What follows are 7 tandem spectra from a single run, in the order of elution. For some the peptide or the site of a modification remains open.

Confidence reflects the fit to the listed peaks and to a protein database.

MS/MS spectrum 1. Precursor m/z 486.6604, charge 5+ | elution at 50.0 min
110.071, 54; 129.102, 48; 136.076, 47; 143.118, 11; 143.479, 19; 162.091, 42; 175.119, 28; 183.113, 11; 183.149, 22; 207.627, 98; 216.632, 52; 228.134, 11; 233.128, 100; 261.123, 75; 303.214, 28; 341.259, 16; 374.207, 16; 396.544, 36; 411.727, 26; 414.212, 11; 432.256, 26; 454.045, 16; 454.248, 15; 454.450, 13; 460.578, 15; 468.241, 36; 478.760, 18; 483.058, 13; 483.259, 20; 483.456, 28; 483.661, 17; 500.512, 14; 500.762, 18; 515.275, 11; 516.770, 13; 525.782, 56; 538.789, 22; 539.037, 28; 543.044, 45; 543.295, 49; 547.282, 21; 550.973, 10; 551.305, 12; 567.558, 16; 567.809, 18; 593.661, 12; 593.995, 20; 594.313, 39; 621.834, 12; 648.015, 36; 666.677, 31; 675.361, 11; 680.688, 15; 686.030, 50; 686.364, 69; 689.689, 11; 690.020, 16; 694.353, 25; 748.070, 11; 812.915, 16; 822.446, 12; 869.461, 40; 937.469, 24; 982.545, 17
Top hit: (+26)-YALNYQRPPLHIDKFDEKR (prob. 85%)
Precursor mass error: +0.2 ppm
Peaks accounted for:
110.071, 54 [imm(H)]; 129.102, 48 [none]; 136.076, 47 [imm(Y)]; 143.118, 11 [none]; 143.479, 19 [none]; 162.091, 42 [a1]; 175.119, 28 [y1]; 183.113, 11 [none]; 183.149, 22 [none]; 207.627, 98 [y3-H2O++]; 216.632, 52 [y3++]; 228.134, 11 [internal LN]; 233.128, 100 [a2]; 261.123, 75 [b2]; 303.214, 28 [y2]; 341.259, 16 [none]; 374.207, 16 [b3]; 396.544, 36 [y9+++]; 411.727, 26 [y6++]; 414.212, 11 [none]; 432.256, 26 [y3]; 454.045, 16 [none]; 454.248, 15 [none]; 454.450, 13 [none]; 460.578, 15 [b11+++]; 468.241, 36 [b7++]; 478.760, 18 [none]; 483.058, 13 [parent-H2O^5]; 483.259, 20 [parent-NH3^5]; 483.456, 28 [parent-NH3^5 13C]; 483.661, 17 [parent-NH3^5 13C2]; 500.512, 14 [none]; 500.762, 18 [none]; 515.275, 11 [none]; 516.770, 13 [b8++]; 525.782, 56 [y8++]; 538.789, 22 [none]; 539.037, 28 [none]; 543.044, 45 [none]; 543.295, 49 [none]; 547.282, 21 [y4]; 550.973, 10 [y13+++]; 551.305, 12 [y13+++ 13C]; 567.558, 16 [none]; 567.809, 18 [none]; 593.661, 12 [y14+++]; 593.995, 20 [y14+++ 13C]; 594.313, 39 [y9++]; 621.834, 12 [b10++]; 648.015, 36 [y15+++]; 666.677, 31 [b16+++]; 675.361, 11 [none]; 680.688, 15 [none]; 686.030, 50 [y16+++]; 686.364, 69 [y16+++ 13C]; 689.689, 11 [none]; 690.020, 16 [none]; 694.353, 25 [y5]; 748.070, 11 [none]; 812.915, 16 [none]; 822.446, 12 [y6]; 869.461, 40 [none]; 937.469, 24 [y7]; 982.545, 17 [none]

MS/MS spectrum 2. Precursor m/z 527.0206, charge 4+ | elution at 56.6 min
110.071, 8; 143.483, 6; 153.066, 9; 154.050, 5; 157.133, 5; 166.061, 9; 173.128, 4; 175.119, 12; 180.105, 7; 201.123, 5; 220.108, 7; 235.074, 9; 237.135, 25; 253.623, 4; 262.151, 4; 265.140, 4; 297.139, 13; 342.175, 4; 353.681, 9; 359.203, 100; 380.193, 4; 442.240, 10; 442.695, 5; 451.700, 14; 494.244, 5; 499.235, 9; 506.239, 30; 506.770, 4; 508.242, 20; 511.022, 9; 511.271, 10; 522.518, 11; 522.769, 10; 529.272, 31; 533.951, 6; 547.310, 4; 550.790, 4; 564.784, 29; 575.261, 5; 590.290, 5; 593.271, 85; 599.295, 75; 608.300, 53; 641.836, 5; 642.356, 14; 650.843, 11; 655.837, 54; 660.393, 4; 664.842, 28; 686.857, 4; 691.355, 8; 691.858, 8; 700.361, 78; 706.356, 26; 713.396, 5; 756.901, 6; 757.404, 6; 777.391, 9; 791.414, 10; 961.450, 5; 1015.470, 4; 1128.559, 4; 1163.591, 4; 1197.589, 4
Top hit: VHIN(-nh3)GC(cam)HTLLSLALSM(ox)PSR (prob. 70%)
Peaks accounted for:
110.071, 8 [imm(H)]; 143.483, 6 [none]; 153.066, 9 [none]; 154.050, 5 [none]; 157.133, 5 [none]; 166.061, 9 [none]; 173.128, 4 [internal LS-CO]; 175.119, 12 [y1]; 180.105, 7 [y3++]; 201.123, 5 [internal LS]; 220.108, 7 [none]; 235.074, 9 [internal SM(ox)]; 237.135, 25 [b2]; 253.623, 4 [y4++]; 262.151, 4 [y2]; 265.140, 4 [y5-CH4SO++]; 297.139, 13 [y5++]; 342.175, 4 [y3-NH3]; 353.681, 9 [y6++]; 359.203, 100 [y3]; 380.193, 4 [y7-H2O++]; 442.240, 10 [y4-CH4SO]; 442.695, 5 [b8-H2O++]; 451.700, 14 [b8++]; 494.244, 5 [none]; 499.235, 9 [b9-H2O++]; 506.239, 30 [y4]; 506.770, 4 [none]; 508.242, 20 [b9++]; 511.022, 9 [parent-CH4SO++++]; 511.271, 10 [parent-CH4SO++++ 13C]; 522.518, 11 [parent-H2O++++]; 522.769, 10 [parent-NH3++++]; 529.272, 31 [y5-CH4SO]; 533.951, 6 [b15+++]; 547.310, 4 [none]; 550.790, 4 [none]; 564.784, 29 [b10++]; 575.261, 5 [y5-H2O]; 590.290, 5 [none]; 593.271, 85 [y5]; 599.295, 75 [b11-H2O++]; 608.300, 53 [b11++]; 641.836, 5 [none]; 642.356, 14 [y6-CH4SO]; 650.843, 11 [none]; 655.837, 54 [b12-H2O++]; 660.393, 4 [none]; 664.842, 28 [b12++]; 686.857, 4 [none]; 691.355, 8 [b13-H2O++]; 691.858, 8 [b13-H2O++ 13C]; 700.361, 78 [b13++]; 706.356, 26 [y6]; 713.396, 5 [y7-CH4SO]; 756.901, 6 [b14++]; 757.404, 6 [b14++ 13C]; 777.391, 9 [y7]; 791.414, 10 [b15-H2O++]; 961.450, 5 [none]; 1015.470, 4 [b9]; 1128.559, 4 [b10]; 1163.591, 4 [none]; 1197.589, 4 [b11-H2O]

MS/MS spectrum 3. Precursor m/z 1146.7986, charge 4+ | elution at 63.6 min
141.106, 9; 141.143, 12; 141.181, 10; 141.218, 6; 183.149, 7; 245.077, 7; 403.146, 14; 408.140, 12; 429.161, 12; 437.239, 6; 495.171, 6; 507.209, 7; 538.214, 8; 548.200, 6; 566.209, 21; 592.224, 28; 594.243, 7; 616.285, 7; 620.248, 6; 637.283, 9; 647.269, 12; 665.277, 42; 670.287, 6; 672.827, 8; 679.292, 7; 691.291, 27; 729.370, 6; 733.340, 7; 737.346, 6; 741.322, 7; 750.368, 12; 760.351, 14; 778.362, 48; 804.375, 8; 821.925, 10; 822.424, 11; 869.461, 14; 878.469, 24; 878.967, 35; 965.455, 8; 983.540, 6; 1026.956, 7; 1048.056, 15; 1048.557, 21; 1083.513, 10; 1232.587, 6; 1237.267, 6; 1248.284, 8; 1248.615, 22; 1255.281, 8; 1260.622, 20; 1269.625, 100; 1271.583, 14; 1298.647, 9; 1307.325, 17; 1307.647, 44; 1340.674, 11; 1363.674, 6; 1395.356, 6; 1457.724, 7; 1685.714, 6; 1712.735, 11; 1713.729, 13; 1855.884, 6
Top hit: no reliable match

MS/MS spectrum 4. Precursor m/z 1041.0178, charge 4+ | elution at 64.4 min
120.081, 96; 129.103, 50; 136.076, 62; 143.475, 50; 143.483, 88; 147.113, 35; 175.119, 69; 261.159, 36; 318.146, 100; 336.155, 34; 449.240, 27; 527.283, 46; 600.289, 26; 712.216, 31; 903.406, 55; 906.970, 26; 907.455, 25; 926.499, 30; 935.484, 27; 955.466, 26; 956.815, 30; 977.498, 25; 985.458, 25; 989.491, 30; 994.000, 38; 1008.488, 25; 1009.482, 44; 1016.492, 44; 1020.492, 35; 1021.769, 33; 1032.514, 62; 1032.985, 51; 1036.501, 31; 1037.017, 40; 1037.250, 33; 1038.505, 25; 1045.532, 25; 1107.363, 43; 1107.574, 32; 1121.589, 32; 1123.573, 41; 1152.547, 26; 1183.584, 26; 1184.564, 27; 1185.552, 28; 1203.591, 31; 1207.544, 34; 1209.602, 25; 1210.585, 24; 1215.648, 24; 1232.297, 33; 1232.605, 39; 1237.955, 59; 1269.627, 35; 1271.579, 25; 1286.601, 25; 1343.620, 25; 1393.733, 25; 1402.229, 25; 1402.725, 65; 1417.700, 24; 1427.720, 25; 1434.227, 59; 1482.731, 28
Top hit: STFLSEQQLYLPTLGIEN(deam)KPHVAFEMGLLGNSGM(ox)FFK (prob. 35%); or STFLSEQ(deam)QLYLPTLGIENKPHVAFEMGLLGNSGM(ox)FFK (prob. 5%); or STFLSEQQ(deam)LYLPTLGIENKPHVAFEMGLLGNSGM(ox)FFK (prob. 5%)
Same sequence; the site is what is uncertain.
Peaks accounted for for the first candidate:
120.081, 96 [imm(F)]; 129.103, 50 [y1-H2O]; 136.076, 62 [imm(Y)]; 143.475, 50 [none]; 143.483, 88 [none]; 147.113, 35 [y1]; 175.119, 69 [none]; 261.159, 36 [none]; 318.146, 100 [b3-H2O]; 336.155, 34 [b3]; 449.240, 27 [b4]; 527.283, 46 [none]; 600.289, 26 [none]; 712.216, 31 [none]; 903.406, 55 [y8]; 906.970, 26 [none]; 907.455, 25 [none]; 926.499, 30 [none]; 935.484, 27 [none]; 955.466, 26 [none]; 956.815, 30 [none]; 977.498, 25 [none]; 985.458, 25 [none]; 989.491, 30 [none]; 994.000, 38 [y35++++]; 1008.488, 25 [none]; 1009.482, 44 [none]; 1016.492, 44 [y9]; 1020.492, 35 [none]; 1021.769, 33 [none]; 1032.514, 62 [none]; 1032.985, 51 [none]; 1036.501, 31 [none]; 1037.017, 40 [none]; 1037.250, 33 [none]; 1038.505, 25 [none]; 1045.532, 25 [none]; 1107.363, 43 [none]; 1107.574, 32 [none]; 1121.589, 32 [none]; 1123.573, 41 [y30+++]; 1152.547, 26 [none]; 1183.584, 26 [none]; 1184.564, 27 [none]; 1185.552, 28 [y21++]; 1203.591, 31 [none]; 1207.544, 34 [none]; 1209.602, 25 [none]; 1210.585, 24 [none]; 1215.648, 24 [none]; 1232.297, 33 [none]; 1232.605, 39 [none]; 1237.955, 59 [none]; 1269.627, 35 [none]; 1271.579, 25 [none]; 1286.601, 25 [none]; 1343.620, 25 [none]; 1393.733, 25 [none]; 1402.229, 25 [none]; 1402.725, 65 [none]; 1417.700, 24 [y26-NH3++]; 1427.720, 25 [none]; 1434.227, 59 [none]; 1482.731, 28 [none]

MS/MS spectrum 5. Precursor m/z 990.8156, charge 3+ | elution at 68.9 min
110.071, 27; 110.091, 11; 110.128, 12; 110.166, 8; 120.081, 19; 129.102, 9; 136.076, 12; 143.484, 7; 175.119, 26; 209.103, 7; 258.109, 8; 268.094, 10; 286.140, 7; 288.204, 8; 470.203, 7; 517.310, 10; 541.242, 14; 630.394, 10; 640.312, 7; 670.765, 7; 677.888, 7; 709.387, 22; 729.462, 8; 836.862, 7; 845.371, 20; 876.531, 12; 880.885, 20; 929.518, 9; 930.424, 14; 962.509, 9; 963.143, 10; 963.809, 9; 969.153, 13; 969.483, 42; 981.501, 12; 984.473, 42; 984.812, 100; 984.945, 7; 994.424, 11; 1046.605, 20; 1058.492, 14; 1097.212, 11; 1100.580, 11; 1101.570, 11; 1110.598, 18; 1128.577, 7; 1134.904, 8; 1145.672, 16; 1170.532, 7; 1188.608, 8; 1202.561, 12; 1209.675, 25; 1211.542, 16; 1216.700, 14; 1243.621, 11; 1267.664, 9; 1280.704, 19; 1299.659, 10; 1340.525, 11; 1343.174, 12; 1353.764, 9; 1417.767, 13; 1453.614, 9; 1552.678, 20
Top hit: (carb)-NESGEDHSVDVELVHAVSM(ox)FVILTQR (prob. 35%)
Peaks accounted for:
110.071, 27 [imm(H)]; 110.091, 11 [none]; 110.128, 12 [none]; 110.166, 8 [none]; 120.081, 19 [imm(F)]; 129.102, 9 [none]; 136.076, 12 [none]; 143.484, 7 [none]; 175.119, 26 [y1]; 209.103, 7 [none]; 258.109, 8 [none]; 268.094, 10 [none]; 286.140, 7 [none]; 288.204, 8 [none]; 470.203, 7 [none]; 517.310, 10 [y4]; 541.242, 14 [none]; 630.394, 10 [y5]; 640.312, 7 [none]; 670.765, 7 [none]; 677.888, 7 [none]; 709.387, 22 [y12++]; 729.462, 8 [y6]; 836.862, 7 [b15-H2O++]; 845.371, 20 [none]; 876.531, 12 [y7]; 880.885, 20 [none]; 929.518, 9 [y16++]; 930.424, 14 [none]; 962.509, 9 [none]; 963.143, 10 [none]; 963.809, 9 [none]; 969.153, 13 [none]; 969.483, 42 [parent-CH4SO+++]; 981.501, 12 [none]; 984.473, 42 [none]; 984.812, 100 [parent-H2O+++]; 984.945, 7 [none]; 994.424, 11 [none]; 1046.605, 20 [y9-CH4SO]; 1058.492, 14 [none]; 1097.212, 11 [none]; 1100.580, 11 [none]; 1101.570, 11 [none]; 1110.598, 18 [y9]; 1128.577, 7 [none]; 1134.904, 8 [none]; 1145.672, 16 [y10-CH4SO]; 1170.532, 7 [none]; 1188.608, 8 [none]; 1202.561, 12 [none]; 1209.675, 25 [y10]; 1211.542, 16 [none]; 1216.700, 14 [y11-CH4SO]; 1243.621, 11 [none]; 1267.664, 9 [none]; 1280.704, 19 [y11]; 1299.659, 10 [none]; 1340.525, 11 [none]; 1343.174, 12 [none]; 1353.764, 9 [y12-CH4SO]; 1417.767, 13 [y12]; 1453.614, 9 [none]; 1552.678, 20 [none]

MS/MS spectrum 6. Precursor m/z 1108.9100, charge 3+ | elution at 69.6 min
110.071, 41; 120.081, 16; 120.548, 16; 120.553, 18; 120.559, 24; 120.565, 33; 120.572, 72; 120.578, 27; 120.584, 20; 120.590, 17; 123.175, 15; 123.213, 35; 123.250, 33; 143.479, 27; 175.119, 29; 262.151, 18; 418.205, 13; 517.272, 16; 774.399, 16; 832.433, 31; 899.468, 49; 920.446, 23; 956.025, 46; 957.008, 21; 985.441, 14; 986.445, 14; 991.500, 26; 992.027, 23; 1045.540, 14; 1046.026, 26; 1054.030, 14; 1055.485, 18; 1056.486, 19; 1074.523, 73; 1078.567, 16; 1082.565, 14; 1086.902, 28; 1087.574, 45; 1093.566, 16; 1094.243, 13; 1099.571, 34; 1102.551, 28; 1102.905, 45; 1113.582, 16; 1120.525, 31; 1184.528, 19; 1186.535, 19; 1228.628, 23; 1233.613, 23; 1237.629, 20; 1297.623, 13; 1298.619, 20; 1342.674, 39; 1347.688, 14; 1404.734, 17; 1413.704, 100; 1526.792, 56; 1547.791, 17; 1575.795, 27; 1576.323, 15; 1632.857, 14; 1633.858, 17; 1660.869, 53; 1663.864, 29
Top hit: M(ox)GETVRPSSIVS(fo)FLLHIANENNLQIVQDR (prob. 35%)
Peaks accounted for:
110.071, 41 [imm(H)]; 120.081, 16 [imm(F)]; 120.548, 16 [none]; 120.553, 18 [none]; 120.559, 24 [none]; 120.565, 33 [none]; 120.572, 72 [none]; 120.578, 27 [none]; 120.584, 20 [none]; 120.590, 17 [none]; 123.175, 15 [none]; 123.213, 35 [none]; 123.250, 33 [none]; 143.479, 27 [none]; 175.119, 29 [y1]; 262.151, 18 [none]; 418.205, 13 [y3]; 517.272, 16 [y4]; 774.399, 16 [none]; 832.433, 31 [y14++]; 899.468, 49 [none]; 920.446, 23 [none]; 956.025, 46 [none]; 957.008, 21 [none]; 985.441, 14 [none]; 986.445, 14 [none]; 991.500, 26 [none]; 992.027, 23 [b18++]; 1045.540, 14 [none]; 1046.026, 26 [none]; 1054.030, 14 [none]; 1055.485, 18 [none]; 1056.486, 19 [none]; 1074.523, 73 [b10]; 1078.567, 16 [none]; 1082.565, 14 [y9-NH3]; 1086.902, 28 [none]; 1087.574, 45 [parent-CH4SO+++]; 1093.566, 16 [none]; 1094.243, 13 [none]; 1099.571, 34 [y9]; 1102.551, 28 [none]; 1102.905, 45 [parent-H2O+++]; 1113.582, 16 [b20++]; 1120.525, 31 [none]; 1184.528, 19 [none]; 1186.535, 19 [none]; 1228.628, 23 [y10]; 1233.613, 23 [none]; 1237.629, 20 [none]; 1297.623, 13 [none]; 1298.619, 20 [none]; 1342.674, 39 [y11]; 1347.688, 14 [none]; 1404.734, 17 [b25++]; 1413.704, 100 [y12]; 1526.792, 56 [y13]; 1547.791, 17 [none]; 1575.795, 27 [b28++]; 1576.323, 15 [none]; 1632.857, 14 [none]; 1633.858, 17 [none]; 1660.869, 53 [none]; 1663.864, 29 [y14]

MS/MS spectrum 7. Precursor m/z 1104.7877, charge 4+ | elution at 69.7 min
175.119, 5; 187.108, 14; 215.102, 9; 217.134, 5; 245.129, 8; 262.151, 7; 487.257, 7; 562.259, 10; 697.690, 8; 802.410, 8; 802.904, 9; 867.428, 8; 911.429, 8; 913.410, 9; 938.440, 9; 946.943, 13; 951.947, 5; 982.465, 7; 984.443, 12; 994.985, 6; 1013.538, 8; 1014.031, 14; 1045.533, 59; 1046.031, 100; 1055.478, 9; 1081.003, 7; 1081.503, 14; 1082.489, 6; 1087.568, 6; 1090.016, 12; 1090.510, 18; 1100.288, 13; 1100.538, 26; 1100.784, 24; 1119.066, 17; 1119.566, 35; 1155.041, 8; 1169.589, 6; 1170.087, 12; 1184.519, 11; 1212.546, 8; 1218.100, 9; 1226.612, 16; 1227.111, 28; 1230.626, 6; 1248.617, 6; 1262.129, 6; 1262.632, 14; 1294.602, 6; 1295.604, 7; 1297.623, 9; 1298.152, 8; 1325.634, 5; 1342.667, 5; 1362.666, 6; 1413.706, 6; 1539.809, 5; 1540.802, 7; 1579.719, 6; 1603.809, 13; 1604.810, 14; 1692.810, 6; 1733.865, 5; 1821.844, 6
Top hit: DVANC(cam)LFTALSHSYLEAANTFPFIEPLVTLM(ox)KENGEGSGR with an M+1 precursor (prob. 55%); or DVANC(cam)LFTALSHSYLEAAN(deam)TFPFIEPLVTLM(ox)KENGEGSGR (prob. 25%); or DVANC(cam)LFTALSHSYLEAANTFPFIEPLVTLM(ox)KEN(deam)GEGSGR (prob. 5%)
The extra dalton could be deamidation or an isotope peak.
Peaks accounted for for the first candidate:
175.119, 5 [y1]; 187.108, 14 [a2]; 215.102, 9 [b2]; 217.134, 5 [none]; 245.129, 8 [none]; 262.151, 7 [none]; 487.257, 7 [internal PFIE]; 562.259, 10 [y6]; 697.690, 8 [none]; 802.410, 8 [y15++]; 802.904, 9 [y15++ 13C]; 867.428, 8 [none]; 911.429, 8 [b16++]; 913.410, 9 [none]; 938.440, 9 [b17-NH3++]; 946.943, 13 [b17++]; 951.947, 5 [none]; 982.465, 7 [b18++]; 984.443, 12 [none]; 994.985, 6 [none]; 1013.538, 8 [y19-CH4SO++]; 1014.031, 14 [y19-CH4SO++ 13C]; 1045.533, 59 [y19++]; 1046.031, 100 [y19++ 13C]; 1055.478, 9 [none]; 1081.003, 7 [b20-H2O++]; 1081.503, 14 [b20-NH3++]; 1082.489, 6 [none]; 1087.568, 6 [none]; 1090.016, 12 [b20++]; 1090.510, 18 [b20++ 13C]; 1100.288, 13 [parent-NH3++++]; 1100.538, 26 [parent-NH3++++ 13C]; 1100.784, 24 [parent-NH3++++ 13C2]; 1119.066, 17 [y20++]; 1119.566, 35 [y20++ 13C]; 1155.041, 8 [none]; 1169.589, 6 [y21++]; 1170.087, 12 [y21++ 13C]; 1184.519, 11 [none]; 1212.546, 8 [none]; 1218.100, 9 [y22-NH3++]; 1226.612, 16 [y22++]; 1227.111, 28 [y22++ 13C]; 1230.626, 6 [none]; 1248.617, 6 [none]; 1262.129, 6 [y23++]; 1262.632, 14 [y23++ 13C]; 1294.602, 6 [y12]; 1295.604, 7 [y12 13C]; 1297.623, 9 [none]; 1298.152, 8 [none]; 1325.634, 5 [none]; 1342.667, 5 [none]; 1362.666, 6 [none]; 1413.706, 6 [none]; 1539.809, 5 [y15-CH4SO]; 1540.802, 7 [y15-CH4SO 13C]; 1579.719, 6 [b14]; 1603.809, 13 [y15]; 1604.810, 14 [y15 13C]; 1692.810, 6 [b15]; 1733.865, 5 [none]; 1821.844, 6 [b16]

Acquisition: Species: Caenorhabditis elegans. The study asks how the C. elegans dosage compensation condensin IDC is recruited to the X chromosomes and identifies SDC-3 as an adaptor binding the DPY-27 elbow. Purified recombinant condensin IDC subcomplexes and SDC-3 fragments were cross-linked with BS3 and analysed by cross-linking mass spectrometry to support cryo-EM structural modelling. Sample conditions: treatment: BS3 cross-linking; dose: 0.5 mM BS3; extract: in-gel trypsin digest of cross-linked bands. Protease: trypsin. The peptides were measured on Orbitrap Ascend.